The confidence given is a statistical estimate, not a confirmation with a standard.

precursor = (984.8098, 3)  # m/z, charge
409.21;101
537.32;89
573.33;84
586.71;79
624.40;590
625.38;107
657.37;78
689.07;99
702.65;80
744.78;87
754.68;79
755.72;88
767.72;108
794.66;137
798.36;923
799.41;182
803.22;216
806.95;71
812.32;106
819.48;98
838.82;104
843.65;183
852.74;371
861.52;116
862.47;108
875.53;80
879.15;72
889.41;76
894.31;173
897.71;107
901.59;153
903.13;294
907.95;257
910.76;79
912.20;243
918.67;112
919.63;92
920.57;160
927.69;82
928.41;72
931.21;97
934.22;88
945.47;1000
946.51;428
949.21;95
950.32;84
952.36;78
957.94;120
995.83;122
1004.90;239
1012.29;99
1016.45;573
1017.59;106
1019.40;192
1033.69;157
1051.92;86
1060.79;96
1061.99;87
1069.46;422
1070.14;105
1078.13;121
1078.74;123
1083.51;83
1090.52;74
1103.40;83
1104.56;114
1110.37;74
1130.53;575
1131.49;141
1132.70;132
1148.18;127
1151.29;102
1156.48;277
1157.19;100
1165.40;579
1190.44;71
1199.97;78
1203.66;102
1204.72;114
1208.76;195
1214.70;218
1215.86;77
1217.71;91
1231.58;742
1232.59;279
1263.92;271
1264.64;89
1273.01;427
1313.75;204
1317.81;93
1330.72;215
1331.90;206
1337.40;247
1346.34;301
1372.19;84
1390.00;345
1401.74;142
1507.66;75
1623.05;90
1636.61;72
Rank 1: LTPHIDNLEVANSFAVTNAFC(pam)SQFSR (90%)
Modified residues: propionamide on C21; Theoretical neutral mass: 2951.4236 Da; Explained intensity: 55%; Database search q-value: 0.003; Precursor neutral mass: 2951.408 Da
Identified fragments: 945.47 y(7), 798.36 y(6), 1231.58 y(10), 624.40 y(5), 1165.40 b(21)^2, 1130.53 y(9), 1016.45 y(8), 946.51 y(7) M+1, 1273.01 b(23)^2, 852.74 b(16)-18^2, 1390.00 b(25)^2, 1346.34 b(24)^2, 903.13 b(17)-18^2, 1232.59 y(10) M+1, 912.20 b(17)^2, 1330.72 y(11), 1331.90 y(11) M+1, 1208.76 b(22)^2, 799.41 y(6) M+1, 1033.69 b(9), 1401.74 y(12), 1131.49 y(9) M+1, 1078.13 b(20)^2, 861.52 b(16)^2, 625.38 y(5) M+1, 1017.59 y(8) M+1, 1203.66 b(11), 409.21 y(3), 1317.81 b(12), 537.32 y(4), 875.53 y(15)^2, 910.76 y(16)^2, 928.41 y(7)-17

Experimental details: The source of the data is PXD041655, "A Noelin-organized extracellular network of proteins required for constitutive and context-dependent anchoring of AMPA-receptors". The study's record names Mus musculus and Rattus norvegicus. Sample conditions: method: Orbitrap Elite, nanoLC-MS/MS, CID top-10, positive; genotype: wild type; treatment: affinity purification with anti-GluA1-4 antibody mix. Digestion enzyme: trypsin. Spectra were acquired by CID fragmentation. Fragment masses are of low resolution, good to about 0.5 m/z.